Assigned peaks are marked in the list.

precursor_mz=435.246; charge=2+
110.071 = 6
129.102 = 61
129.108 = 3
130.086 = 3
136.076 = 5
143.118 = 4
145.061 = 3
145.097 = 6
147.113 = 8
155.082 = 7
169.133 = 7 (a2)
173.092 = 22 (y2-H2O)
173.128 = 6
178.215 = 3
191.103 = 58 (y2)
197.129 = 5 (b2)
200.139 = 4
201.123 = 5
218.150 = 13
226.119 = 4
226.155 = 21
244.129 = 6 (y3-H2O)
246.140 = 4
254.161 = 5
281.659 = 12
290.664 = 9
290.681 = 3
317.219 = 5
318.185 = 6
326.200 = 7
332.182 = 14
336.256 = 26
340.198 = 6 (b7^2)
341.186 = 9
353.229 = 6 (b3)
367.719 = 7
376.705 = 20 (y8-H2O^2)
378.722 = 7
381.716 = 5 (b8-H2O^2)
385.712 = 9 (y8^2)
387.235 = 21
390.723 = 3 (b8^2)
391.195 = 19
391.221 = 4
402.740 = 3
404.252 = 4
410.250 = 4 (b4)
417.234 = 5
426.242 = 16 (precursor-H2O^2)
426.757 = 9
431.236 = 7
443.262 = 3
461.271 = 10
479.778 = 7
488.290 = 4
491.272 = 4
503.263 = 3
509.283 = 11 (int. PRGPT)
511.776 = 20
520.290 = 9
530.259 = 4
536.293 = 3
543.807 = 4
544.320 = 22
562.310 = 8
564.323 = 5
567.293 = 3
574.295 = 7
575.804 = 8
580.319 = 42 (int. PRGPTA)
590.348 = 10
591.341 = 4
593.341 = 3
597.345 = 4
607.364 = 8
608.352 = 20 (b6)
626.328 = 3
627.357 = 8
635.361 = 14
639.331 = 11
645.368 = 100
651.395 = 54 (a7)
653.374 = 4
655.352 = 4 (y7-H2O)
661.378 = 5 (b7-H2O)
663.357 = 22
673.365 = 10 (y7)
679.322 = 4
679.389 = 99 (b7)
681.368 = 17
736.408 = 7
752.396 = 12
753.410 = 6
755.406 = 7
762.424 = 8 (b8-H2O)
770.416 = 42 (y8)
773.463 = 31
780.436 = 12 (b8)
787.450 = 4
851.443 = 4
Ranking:
- VPRGPTATA (prob. 99%)
Modifications: none; Molecular formula: C37H64N12O12; Calculated mass: 868.4767 Da; Matched intensity: 39%; Bonds covered: 7 of 8; From protein: Heat shock protein beta-8 (HSPB8, Q9UJY1); Position in protein: 69-77; Measured neutral mass: 868.477 Da; Order not fixed by the main ion series: P5-T6

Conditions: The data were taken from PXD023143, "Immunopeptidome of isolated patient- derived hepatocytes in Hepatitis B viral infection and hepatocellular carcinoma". Sample from Homo sapiens. Sample details: extract: HLA-I bound peptides (immunoprecipitation). The experiment did not involve protease digestion of the sample. The mass spectrometer used was Orbitrap Fusion Lumos, with HCD as the fragmentation method.